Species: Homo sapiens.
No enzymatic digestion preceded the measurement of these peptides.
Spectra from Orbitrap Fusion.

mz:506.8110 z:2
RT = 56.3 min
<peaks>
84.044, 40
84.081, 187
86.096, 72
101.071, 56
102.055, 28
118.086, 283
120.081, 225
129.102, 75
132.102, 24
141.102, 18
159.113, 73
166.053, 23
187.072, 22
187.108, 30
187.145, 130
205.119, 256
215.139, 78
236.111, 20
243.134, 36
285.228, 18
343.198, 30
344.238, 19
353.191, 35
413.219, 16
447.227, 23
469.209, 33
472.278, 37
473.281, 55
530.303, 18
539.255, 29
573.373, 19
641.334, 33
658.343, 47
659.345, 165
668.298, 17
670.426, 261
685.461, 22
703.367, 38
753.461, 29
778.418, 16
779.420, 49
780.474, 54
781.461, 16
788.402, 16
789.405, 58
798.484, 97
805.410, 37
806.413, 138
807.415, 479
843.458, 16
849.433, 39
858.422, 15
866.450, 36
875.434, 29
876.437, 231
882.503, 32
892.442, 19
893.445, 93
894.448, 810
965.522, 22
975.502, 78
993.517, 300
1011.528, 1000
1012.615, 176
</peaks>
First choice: TLQPALRTL
Estimated confidence: 90%
Modifications: none
Chemical formula: C45H81N13O13
Error: -0.2 ppm
Species: Homo sapiens
Precursor neutral mass: 1011.607 Da
Residues the ladder does not order: T1-L2, A5-R7
Identified fragments:
<peaks>
84.044, 40 <imm. Q-NH3>
84.081, 187 <?>
86.096, 72 <imm. L/I>
101.071, 56 <imm. Q>
102.055, 28 <?>
118.086, 283 <?>
120.081, 225 <?>
129.102, 75 <?>
132.102, 24 <y1>
141.102, 18 <?>
159.113, 73 <?>
166.053, 23 <?>
187.072, 22 <?>
187.108, 30 <?>
187.145, 130 <a2>
205.119, 256 <?>
215.139, 78 <b2>
236.111, 20 <?>
243.134, 36 <?>
285.228, 18 <?>
343.198, 30 <b3>
344.238, 19 <?>
353.191, 35 <?>
413.219, 16 <?>
447.227, 23 <?>
469.209, 33 <?>
472.278, 37 <?>
473.281, 55 <?>
530.303, 18 <?>
539.255, 29 <?>
573.373, 19 <y5>
641.334, 33 <?>
658.343, 47 <?>
659.345, 165 <?>
668.298, 17 <?>
670.426, 261 <y6>
685.461, 22 <?>
703.367, 38 <?>
753.461, 29 <?>
778.418, 16 <?>
779.420, 49 <?>
780.474, 54 <b7>
781.461, 16 <y7-NH3>
788.402, 16 <?>
789.405, 58 <?>
798.484, 97 <y7>
805.410, 37 <?>
806.413, 138 <?>
807.415, 479 <?>
843.458, 16 <?>
849.433, 39 <?>
858.422, 15 <?>
866.450, 36 <?>
875.434, 29 <?>
876.437, 231 <?>
882.503, 32 <?>
892.442, 19 <?>
893.445, 93 <?>
894.448, 810 <?>
965.522, 22 <?>
975.502, 78 <?>
993.517, 300 <?>
1011.528, 1000 <?>
1012.615, 176 <p>
</peaks>
Probably co-isolated: KTLEGEFSV, charge 2, m/z 505.26; its peaks: y1 = 118.086, y2 = 205.119, b4 = 472.278, b6 = 658.343, b7 = 805.410, b8 = 892.442